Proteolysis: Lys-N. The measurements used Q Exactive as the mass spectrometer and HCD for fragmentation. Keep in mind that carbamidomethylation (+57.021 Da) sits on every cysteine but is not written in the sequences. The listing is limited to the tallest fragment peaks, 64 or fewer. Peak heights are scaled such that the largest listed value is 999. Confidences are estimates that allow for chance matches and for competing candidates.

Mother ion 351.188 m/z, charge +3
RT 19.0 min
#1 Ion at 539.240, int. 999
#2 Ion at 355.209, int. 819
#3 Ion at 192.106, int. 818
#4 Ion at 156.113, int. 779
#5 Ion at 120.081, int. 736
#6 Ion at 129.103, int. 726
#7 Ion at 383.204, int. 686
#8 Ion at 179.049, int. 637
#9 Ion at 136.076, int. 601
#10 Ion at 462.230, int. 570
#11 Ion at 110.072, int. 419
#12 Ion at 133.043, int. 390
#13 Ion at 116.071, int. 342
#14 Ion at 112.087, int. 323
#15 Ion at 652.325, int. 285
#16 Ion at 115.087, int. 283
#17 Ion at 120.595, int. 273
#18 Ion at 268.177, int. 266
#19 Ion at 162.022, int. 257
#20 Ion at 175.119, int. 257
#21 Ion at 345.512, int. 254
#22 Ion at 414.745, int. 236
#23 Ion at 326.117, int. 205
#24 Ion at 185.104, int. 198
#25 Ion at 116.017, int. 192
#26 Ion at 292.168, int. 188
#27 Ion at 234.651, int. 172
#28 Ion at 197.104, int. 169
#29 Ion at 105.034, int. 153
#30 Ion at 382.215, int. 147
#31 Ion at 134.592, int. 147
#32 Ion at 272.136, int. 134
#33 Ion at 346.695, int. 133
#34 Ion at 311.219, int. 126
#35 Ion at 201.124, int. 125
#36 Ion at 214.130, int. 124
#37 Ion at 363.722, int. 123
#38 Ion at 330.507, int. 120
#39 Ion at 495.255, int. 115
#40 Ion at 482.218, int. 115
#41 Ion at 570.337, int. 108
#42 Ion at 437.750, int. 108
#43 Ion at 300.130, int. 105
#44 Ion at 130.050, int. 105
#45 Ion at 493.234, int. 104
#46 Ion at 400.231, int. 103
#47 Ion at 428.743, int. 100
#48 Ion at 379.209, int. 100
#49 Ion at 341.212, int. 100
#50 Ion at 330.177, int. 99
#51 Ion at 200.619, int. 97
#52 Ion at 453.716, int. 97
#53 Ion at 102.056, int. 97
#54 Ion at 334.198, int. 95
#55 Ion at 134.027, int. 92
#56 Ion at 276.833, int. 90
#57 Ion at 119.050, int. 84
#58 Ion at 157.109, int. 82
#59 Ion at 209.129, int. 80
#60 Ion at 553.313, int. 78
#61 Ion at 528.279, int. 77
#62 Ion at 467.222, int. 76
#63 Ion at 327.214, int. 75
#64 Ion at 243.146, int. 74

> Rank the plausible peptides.
KRDLGRFC
Chance of being right: 0.99

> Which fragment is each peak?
{"R-NH3 immonium": 112.087, "F immonium": 120.081, "C(cam) immonium": 133.043, "b2-NH3++": 134.592, "y1": 179.049, "b3-NH3++": 192.106, "b3++": 200.619, "GR internal": 214.130, "b2-NH3": 268.177, "RD internal": 272.136, "y2": 326.117, "LGR internal": 327.214, "precursor-NH3+++": 345.512, "b6-NH3++": 355.209, "b6++": 363.722, "b3-NH3": 383.204, "b3": 400.231, "b7-NH3++": 428.743, "y7-NH3++": 453.716, "y7++": 462.230, "y3": 482.218, "y4": 539.240, "b5-NH3": 553.313, "b5": 570.337, "y5": 652.325}

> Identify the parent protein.
60S ribosomal protein L7a (BOX15_Mlig021648g1, A0A267FBS2), residues 52 to 59 (shared; other genes: 2).